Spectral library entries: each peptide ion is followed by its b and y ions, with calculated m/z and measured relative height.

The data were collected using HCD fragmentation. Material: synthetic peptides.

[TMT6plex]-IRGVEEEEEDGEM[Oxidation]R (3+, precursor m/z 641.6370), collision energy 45
175.119;89 (y1)
250.181;21 (b2++)
278.692;17 (b3++)
322.154;15 (y2)
328.226;9 (b4++)
343.254;30 (b1)
392.748;62 (b5++)
457.269;68 (b6++)
499.355;8 (b2)
508.218;11 (y4)
521.790;74 (b7++)
556.377;4 (b3)
586.311;74 (b8++)
650.833;53 (b9++)
708.346;100 (b10++)
736.857;53 (b11++)
784.488;13 (b5)
801.378;13 (b12++)
913.530;15 (b6)
1042.573;11 (b7)
1171.616;6 (b8)

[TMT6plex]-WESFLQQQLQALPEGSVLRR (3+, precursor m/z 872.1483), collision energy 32
175.119;54 (y1)
344.217;100 (y6++)
416.250;23 (b1)
444.304;7 (y3)
457.264;55 (y8++)
513.806;18 (y9++)
545.292;27 (b2)
549.325;11 (y10++)
613.354;15 (y11++)
632.324;13 (b3)
669.896;10 (y12++)
687.426;10 (y6)
733.926;6 (y13++)
779.393;48 (b4)
797.955;9 (y14++)
861.984;10 (y15++)
892.477;64 (b5)
913.521;60 (y8)
918.526;4 (y16++)
1020.535;51 (b6)
1026.605;7 (y9)
1035.576;21 (y18++)
1097.643;9 (y10)
1100.098;16 (y19++)
1148.594;20 (b7)
1220.663;16 (b19++)
1276.652;13 (b8)
1389.736;6 (b9)

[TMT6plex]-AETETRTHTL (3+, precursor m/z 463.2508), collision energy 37
132.102;28 (y1)
233.150;44 (y2)
301.207;36 (b1)
364.706;7 (y6++)
370.208;5 (y3)
430.250;62 (b2)
459.248;57 (b6++)
509.772;51 (b7++)
531.298;41 (b3)
578.301;100 (b8++)
628.825;8 (b9++)
660.340;62 (b4)
728.405;5 (y6)
761.388;7 (b5)
1018.537;6 (b7)

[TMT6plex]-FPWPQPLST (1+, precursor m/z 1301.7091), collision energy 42
207.098;5 (y2)
320.182;1 (y3)
377.239;100 (b1)
417.234;17 (y4)
474.291;32 (b2)
642.346;1 (y6)
660.371;18 (b3)
885.482;2 (b5)

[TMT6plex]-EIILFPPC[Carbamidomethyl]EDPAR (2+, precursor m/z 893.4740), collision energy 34
175.119;11 (y1)
343.209;100 (y3)
359.213;24 (b1)
458.236;5 (y4)
472.297;28 (b2)
585.381;32 (b3)
698.465;49 (b4)
844.362;5 (y7)
845.533;44 (b5)
941.415;43 (y8)
1088.483;13 (y9)
1201.567;12 (y10)
1314.651;11 (y11)
1427.735;5 (y12)
1443.739;7 (b10)

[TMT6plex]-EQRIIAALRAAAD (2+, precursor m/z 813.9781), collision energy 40
134.045;6 (y1)
205.082;14 (y2)
359.213;26 (b1)
470.793;13 (b6++)
487.271;6 (b2)
503.257;7 (y5)
506.311;23 (b7++)
562.853;18 (b8++)
634.875;49 (y12++)
640.904;30 (b9++)
643.372;16 (b3)
676.422;11 (b10++)
687.378;10 (y7)
711.941;18 (b11++)
747.459;23 (b12++)
756.457;100 (b4)
758.416;15 (y8)
869.541;8 (b5)
871.500;15 (y9)
984.584;28 (y10)
1011.615;14 (b7)
1124.699;11 (b8)

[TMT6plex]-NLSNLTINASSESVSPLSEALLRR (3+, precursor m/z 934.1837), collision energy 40
175.119;69 (y1)
314.716;18 (y5++)
331.220;5 (y2)
344.213;39 (b1)
422.754;6 (y7++)
444.304;6 (y3)
457.297;28 (b2)
479.296;4 (y8++)
527.822;20 (y9++)
544.329;27 (b3)
571.338;13 (y10++)
620.872;5 (y11++)
628.425;9 (y5)
658.372;100 (b4)
664.388;13 (y12++)
771.456;71 (b5)
815.942;8 (y15++)
844.500;16 (y7)
851.460;8 (y16++)
872.504;88 (b6)
908.482;5 (y17++)
957.584;9 (y8)
985.588;37 (b7)
1015.547;5 (y19++)
1054.637;19 (y9)
1099.631;24 (b8)
1141.669;18 (y10)
1170.668;13 (b9)
1172.627;8 (y22++)
1327.769;7 (y12)

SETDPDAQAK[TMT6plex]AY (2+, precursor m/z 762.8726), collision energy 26
217.082;38 (b2)
318.130;6 (b3)
433.157;20 (b4)
530.209;2 (b5)
546.798;100 (y8++)
604.311;8 (y9++)
610.376;26 (y3)
636.817;18 (b10++)
645.236;3 (b6)
654.835;11 (y10++)
672.336;17 (b11++)
681.413;45 (y4)
716.273;15 (b7)
809.472;42 (y5)
844.332;11 (b8)
880.509;25 (y6)
915.369;6 (b9)
995.536;16 (y7)
1092.589;97 (y8)
1207.616;14 (y9)
1308.663;8 (y10)

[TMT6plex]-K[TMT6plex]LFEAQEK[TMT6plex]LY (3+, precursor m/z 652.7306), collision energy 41
182.081;7 (y1)
294.218;53 (b1++)
350.760;40 (b2++)
424.294;46 (b3++)
488.815;100 (b4++)
524.334;37 (b5++)
587.428;35 (b1)
588.363;49 (b6++)
652.423;92 (y3)
652.884;53 (b7++)
700.512;19 (b2)
781.466;32 (y4)
847.581;18 (b3)
909.524;21 (y5)
976.623;43 (b4)
980.561;37 (y6)
1047.660;34 (b5)
1109.604;24 (y7)
1175.719;17 (b6)
1256.672;18 (y8)
1304.761;26 (b7)
1369.756;16 (y9)

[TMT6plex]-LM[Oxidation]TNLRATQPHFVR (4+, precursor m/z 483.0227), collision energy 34
175.119;23 (y1)
274.187;17 (y2)
279.661;20 (y4++)
328.187;43 (y5++)
343.254;10 (b1)
421.256;100 (y3)
446.918;13 (y11+++)
478.259;10 (y8++)
490.290;7 (b2)
503.612;3 (b11+++)
558.315;33 (y4)
573.829;23 (b8++)
591.337;3 (b3)
637.858;43 (b9++)
655.367;30 (y5)
720.397;3 (y12++)

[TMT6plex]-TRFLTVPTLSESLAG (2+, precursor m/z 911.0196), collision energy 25
147.076;2 (y2)
260.160;2 (y3)
347.193;3 (y4)
522.824;1 (b7++)
563.267;2 (y6)
573.348;2 (b8++)
629.890;8 (b9++)
673.406;8 (b10++)
737.927;35 (b11++)
747.471;3 (b4)
781.443;80 (b12++)
837.985;81 (b13++)
848.519;3 (b5)
873.504;100 (b14++)
874.452;18 (y9)
947.588;30 (b6)
973.520;2 (y10)
1145.688;1 (b8)
1258.772;5 (b9)
1345.804;2 (b10)
1474.847;2 (b11)
1561.879;1 (b12)

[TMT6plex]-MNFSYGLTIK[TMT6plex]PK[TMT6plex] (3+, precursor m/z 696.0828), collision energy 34
361.211;17 (b1)
376.276;9 (y1)
415.797;14 (y3++)
472.339;19 (y4++)
473.328;100 (y2)
475.254;11 (b2)
522.863;19 (y5++)
579.405;10 (y6++)
607.915;12 (y7++)
622.322;11 (b3)
689.447;11 (y8++)
709.354;12 (b4)
732.963;21 (y9++)
806.497;7 (y10++)
807.460;78 (b10++)
830.586;21 (y3)
863.519;24 (y11++)
872.417;7 (b5)
929.439;9 (b6)
943.670;9 (y4)
1042.523;11 (b7)
1044.718;6 (y5)
1143.571;10 (b8)
1256.655;6 (b9)

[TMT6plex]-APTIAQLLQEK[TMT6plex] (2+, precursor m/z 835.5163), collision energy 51
301.207;100 (b1)
376.276;28 (y1)
398.260;14 (b2)
499.308;41 (b3)
505.318;13 (y2)
612.392;26 (b4)
633.377;8 (y3)
683.429;22 (b5)
746.461;4 (y4)
811.488;10 (b6)
859.545;2 (y5)
924.572;2 (b7)

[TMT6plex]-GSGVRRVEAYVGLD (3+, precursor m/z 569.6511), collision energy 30
134.045;12 (y1)
247.129;13 (y2)
304.150;3 (y3)
403.219;4 (y4)
421.762;7 (b6++)
471.296;4 (b7++)
535.817;18 (b8++)
571.336;9 (b9++)
652.867;24 (b10++)
702.401;13 (b11++)
730.912;100 (b12++)
787.454;7 (b13++)